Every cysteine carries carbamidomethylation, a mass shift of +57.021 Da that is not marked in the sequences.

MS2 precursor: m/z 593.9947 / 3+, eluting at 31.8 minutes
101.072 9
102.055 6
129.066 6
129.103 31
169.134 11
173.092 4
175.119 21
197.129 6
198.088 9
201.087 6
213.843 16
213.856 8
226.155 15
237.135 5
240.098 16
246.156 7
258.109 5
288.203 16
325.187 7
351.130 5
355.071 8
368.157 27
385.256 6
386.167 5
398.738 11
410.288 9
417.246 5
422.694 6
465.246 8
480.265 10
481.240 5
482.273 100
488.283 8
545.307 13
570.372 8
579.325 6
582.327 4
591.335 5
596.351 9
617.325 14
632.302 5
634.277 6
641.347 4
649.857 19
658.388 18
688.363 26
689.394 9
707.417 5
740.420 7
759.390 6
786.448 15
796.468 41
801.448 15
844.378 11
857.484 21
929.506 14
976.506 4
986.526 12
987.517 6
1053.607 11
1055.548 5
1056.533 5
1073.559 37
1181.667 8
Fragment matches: 101.072 imm(Q), 102.055 imm(E), 173.092 int. EA-CO, 175.119 y1, 201.087 int. EA, 226.155 int. PK, 237.135 b2-NH3, 288.203 y2, 417.246 y3, 465.246 b4-NH3, 482.273 b4, 545.307 y4, 579.325 b5, 641.347 y11-NH3^2, 649.857 y11^2, 658.388 y5, 707.417 b6, 786.448 y6, 857.484 y7, 986.526 y8, 1055.548 y9-H2O, 1056.533 y9-NH3, 1073.559 y9
Candidate peptides:
  RPLDPKSEAQLQEIR (very high, 99%)
PTMs: none | Formula: C76H130N24O25 | Calculated monoisotopic mass: 1778.9639 Da | Share of listed intensity explained: 45% | Bond coverage: 11 of 14 | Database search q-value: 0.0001
Probable co-eluting peptide: EQQLAEIEAR [z=2] - 246.156 y2, 258.109 b2, 386.167 b3, 488.283 y4, 617.325 y5, 688.363 y6, 801.448 y7, 929.506 y8

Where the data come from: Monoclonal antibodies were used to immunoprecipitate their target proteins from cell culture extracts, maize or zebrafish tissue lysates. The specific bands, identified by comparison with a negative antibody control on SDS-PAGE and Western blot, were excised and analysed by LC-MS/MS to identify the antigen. The digest was prepared with trypsin. Spectra were acquired by HCD fragmentation.